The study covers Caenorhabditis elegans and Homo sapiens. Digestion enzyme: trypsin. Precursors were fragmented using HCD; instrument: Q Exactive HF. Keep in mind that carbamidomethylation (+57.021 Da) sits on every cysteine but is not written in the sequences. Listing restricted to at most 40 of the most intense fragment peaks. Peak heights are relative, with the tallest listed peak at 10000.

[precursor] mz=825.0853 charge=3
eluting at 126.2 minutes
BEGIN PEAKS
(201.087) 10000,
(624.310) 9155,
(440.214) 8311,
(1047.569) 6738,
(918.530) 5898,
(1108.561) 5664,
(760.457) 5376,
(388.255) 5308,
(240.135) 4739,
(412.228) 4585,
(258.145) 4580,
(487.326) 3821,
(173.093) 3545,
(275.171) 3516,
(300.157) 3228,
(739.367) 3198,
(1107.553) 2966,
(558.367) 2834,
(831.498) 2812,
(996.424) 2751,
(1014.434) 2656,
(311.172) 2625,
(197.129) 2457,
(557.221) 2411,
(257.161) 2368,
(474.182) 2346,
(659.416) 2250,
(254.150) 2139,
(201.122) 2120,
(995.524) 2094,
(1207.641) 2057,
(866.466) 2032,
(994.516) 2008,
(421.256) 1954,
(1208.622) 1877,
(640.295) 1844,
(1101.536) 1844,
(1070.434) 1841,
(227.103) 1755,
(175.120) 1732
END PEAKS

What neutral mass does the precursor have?
2472.234 Da = 3 × (m/z − 1.00728).

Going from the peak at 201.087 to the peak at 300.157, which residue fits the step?
A difference of 99.070 is observed; it matches valine (V), residue mass 99.068.

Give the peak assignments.
y2 (275.171), y3 (388.255), y4 (487.326), y5 (558.367), y6 (659.416), y7 (760.457), y8 (831.498), y9 (918.530), y10 (1047.569), b2 (201.087), b3 (300.157), b8 (739.367), y2-H2O (257.161), y2-NH3 (258.145), a2 (173.093), internal VP (197.129), internal EP (227.103), internal PAA (240.135), internal PAAA (311.172), internal PAAAE (440.214), internal PSSSD (474.182)

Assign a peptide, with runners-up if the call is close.
EAVPAAAEPSSSDTIESATTAVLQK
Confidence in the match: 0.99